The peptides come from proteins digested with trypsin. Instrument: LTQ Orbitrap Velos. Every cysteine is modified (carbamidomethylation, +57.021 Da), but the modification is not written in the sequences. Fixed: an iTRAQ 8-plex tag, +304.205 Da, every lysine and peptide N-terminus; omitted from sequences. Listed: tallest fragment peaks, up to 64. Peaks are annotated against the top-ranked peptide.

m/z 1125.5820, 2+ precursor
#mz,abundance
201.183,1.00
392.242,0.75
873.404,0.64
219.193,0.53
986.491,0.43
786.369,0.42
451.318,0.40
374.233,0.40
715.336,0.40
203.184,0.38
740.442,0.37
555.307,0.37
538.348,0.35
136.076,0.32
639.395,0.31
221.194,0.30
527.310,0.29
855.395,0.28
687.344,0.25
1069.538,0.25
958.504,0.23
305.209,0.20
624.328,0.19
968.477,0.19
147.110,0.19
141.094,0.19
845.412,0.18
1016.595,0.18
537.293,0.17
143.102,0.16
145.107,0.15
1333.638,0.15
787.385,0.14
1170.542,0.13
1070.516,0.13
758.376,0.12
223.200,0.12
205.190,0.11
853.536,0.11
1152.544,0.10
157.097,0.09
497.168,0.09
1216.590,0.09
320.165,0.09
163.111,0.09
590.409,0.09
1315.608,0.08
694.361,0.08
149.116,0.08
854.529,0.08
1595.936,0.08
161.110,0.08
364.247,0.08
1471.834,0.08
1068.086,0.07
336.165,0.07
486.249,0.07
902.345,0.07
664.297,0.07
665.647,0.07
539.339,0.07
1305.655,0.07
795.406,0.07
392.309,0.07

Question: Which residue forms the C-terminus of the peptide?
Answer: Lysine, i.e. K.

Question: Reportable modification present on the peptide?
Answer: Yes. What should be reported: oxidation on M7.

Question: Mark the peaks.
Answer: 136.076 is Imm-Y | 305.209 is intact tag | 364.247 is a1 | 392.242 is b1 | 451.318 is y1 | 527.310 is a2 | 537.293 is b2-18 | 538.348 is y2 | 555.307 is b2 | 624.328 is y8-17^2 | 639.395 is y3 | 687.344 is a3 | 715.336 is b3 | 740.442 is y4 | 758.376 is a4 | 786.369 is b4 | 845.412 is a5 | 853.536 is y5 | 855.395 is b5-18 | 873.404 is b5 | 968.477 is b6-18 | 986.491 is b6 | 1016.595 is y6 | 1333.638 is b9-64 | 1471.834 is y11-64

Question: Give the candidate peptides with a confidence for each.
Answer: SYCASLM(ox)TYLTTSK
Confidence: 0.99

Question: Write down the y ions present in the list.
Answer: y1, y2, y3, y4, y5 and y6.

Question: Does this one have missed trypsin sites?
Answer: None were missed.

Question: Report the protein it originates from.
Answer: ATP synthase subunit alpha, chloroplastic (atpA, A0T0F1), residues 456 to 469.